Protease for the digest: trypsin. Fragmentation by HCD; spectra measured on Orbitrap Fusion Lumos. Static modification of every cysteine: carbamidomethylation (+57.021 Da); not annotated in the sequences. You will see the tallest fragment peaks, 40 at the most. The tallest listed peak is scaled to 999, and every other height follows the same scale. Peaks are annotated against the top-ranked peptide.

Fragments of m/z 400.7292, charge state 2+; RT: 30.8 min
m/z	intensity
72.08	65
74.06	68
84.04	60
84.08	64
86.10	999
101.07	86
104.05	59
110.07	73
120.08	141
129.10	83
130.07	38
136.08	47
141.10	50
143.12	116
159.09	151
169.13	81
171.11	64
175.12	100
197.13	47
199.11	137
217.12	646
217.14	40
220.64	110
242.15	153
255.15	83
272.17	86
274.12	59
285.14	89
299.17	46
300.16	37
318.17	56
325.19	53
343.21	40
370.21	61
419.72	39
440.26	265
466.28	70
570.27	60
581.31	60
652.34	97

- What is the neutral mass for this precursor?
  799.444 Da; that is (m/z − 1.00728) times 2.

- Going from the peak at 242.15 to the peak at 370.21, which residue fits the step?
  That is a gap of 128.06, so it matches glutamine (Q) (residue mass 128.06).

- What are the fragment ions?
  y2 at 217.12, y3 at 318.17, b3 at 242.15, b4 at 370.21, y2-18 at 199.11, y3-18 at 300.16, a2 at 101.07, int(GI-28) at 143.12, int(GI) at 171.11, int(GIQ) at 299.17, immonium T at 74.06, immonium Q-17 at 84.04, immonium L/I at 86.10

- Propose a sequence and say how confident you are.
  AGIQLTPT
Conf.: very likely, 95%

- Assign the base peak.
  The peak at m/z 86.10 is the ion immonium L/I, which here means the immonium ion of leucine or isoleucine.

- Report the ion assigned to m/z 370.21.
  m/z 370.21, ion b4, the first 4 residues (AGIQ), charge 1+.

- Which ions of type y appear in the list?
  y2 and y3.